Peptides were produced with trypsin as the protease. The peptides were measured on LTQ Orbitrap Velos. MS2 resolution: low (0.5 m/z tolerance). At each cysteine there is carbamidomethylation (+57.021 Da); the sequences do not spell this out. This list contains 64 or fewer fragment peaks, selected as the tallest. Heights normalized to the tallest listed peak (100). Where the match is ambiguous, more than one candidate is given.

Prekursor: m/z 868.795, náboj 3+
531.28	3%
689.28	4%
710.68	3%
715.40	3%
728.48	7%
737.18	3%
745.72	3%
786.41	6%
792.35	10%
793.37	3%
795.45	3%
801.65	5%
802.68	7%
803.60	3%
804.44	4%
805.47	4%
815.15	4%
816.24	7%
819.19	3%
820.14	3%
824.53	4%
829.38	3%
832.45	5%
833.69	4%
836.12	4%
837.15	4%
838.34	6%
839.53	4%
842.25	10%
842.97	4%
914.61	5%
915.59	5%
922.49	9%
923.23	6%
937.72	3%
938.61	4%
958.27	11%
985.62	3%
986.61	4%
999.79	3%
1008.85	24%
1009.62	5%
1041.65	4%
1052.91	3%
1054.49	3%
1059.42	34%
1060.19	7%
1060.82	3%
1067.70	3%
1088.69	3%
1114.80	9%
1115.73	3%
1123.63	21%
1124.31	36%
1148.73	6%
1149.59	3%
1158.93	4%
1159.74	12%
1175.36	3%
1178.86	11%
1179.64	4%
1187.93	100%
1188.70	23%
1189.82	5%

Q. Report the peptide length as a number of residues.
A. 23 residues long.

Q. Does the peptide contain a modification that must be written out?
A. None.

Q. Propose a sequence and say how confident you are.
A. TEGAETTALEVILKYEPIDEVRK
Estimated confidence: 99%
Competing matches: n/a

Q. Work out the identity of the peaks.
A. y_4 (531.28) | y_21³⁺ or y_13-H2O²⁺ (792.35) | y_15²⁺ (922.49) | y_16²⁺ (958.27) | y_8 (985.62) | y_17²⁺ (1008.85) | y_18²⁺ (1059.42) | y_19-H2O²⁺ (1114.80) | y_19²⁺ (1123.63) | y_9 (1148.73) | y_9 iso1 (1149.59) | y_21-H2O²⁺ (1178.86) | y_21²⁺ (1187.93)

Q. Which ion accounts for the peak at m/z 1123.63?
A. What appears at m/z 1123.63 is y_19²⁺, namely the last 19 residues (ETTALEVILKYEPIDEVRK), charge 2+.